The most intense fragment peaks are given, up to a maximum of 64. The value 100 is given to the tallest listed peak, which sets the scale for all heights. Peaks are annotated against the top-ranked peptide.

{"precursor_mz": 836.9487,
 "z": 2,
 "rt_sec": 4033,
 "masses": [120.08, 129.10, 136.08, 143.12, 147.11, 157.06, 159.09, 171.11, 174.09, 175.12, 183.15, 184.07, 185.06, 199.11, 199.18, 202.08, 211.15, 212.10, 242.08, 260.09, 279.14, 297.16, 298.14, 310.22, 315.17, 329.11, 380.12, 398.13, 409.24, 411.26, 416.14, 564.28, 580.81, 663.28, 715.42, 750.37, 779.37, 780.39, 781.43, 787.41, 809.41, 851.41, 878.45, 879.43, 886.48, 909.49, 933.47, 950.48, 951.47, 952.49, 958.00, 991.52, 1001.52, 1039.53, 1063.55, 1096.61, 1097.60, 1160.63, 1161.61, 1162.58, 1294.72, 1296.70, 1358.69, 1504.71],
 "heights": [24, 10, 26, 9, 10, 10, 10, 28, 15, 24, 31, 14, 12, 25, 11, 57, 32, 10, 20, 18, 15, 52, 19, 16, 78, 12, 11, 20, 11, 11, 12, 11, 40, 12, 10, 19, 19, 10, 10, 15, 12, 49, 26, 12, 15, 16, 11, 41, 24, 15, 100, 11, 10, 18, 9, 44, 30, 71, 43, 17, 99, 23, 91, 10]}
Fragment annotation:
  175.12 y1
  564.28 y4
  750.37 y5
  851.41 y6
  950.48 y7
  1160.63 y9
  580.81 y9²⁺
  202.08 b2
  315.17 b3
  886.48 y7-CH4SO
  933.47 y7-NH3
  1294.72 y11-CH4SO
  184.07 b2-H2O
  185.06 b2-NH3
  297.16 b3-H2O
  298.14 b3-NH3
  174.09 a2
  310.22 internal-PIV
  409.24 internal-LPTP
  411.26 internal-TPIV
  159.09 Imm-W
Best hit: NSLPTPIVTWLM[Oxidation]ER
Conf.: very strong
Modified residues: oxidation on M12
Monoisotopic mass: 1671.8654 Da
Intensity explained: 42%
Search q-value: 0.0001
Taxon: Homo sapiens
Neutral mass: 1671.883 Da
Order taken from the database: N1-S2, P4-T5, P6-I7, L11-E13

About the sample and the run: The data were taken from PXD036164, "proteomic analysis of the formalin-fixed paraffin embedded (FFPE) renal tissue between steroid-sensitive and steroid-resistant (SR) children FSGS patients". In terms of species, the sample is from Homo sapiens. Experimental condition: material: kidney biopsy, formalin-fixed paraffin-embedded; clinical group: focal segmental glomerulosclerosis (children). Protease: trypsin. Instrument: Q Exactive HF (fragmentation by HCD).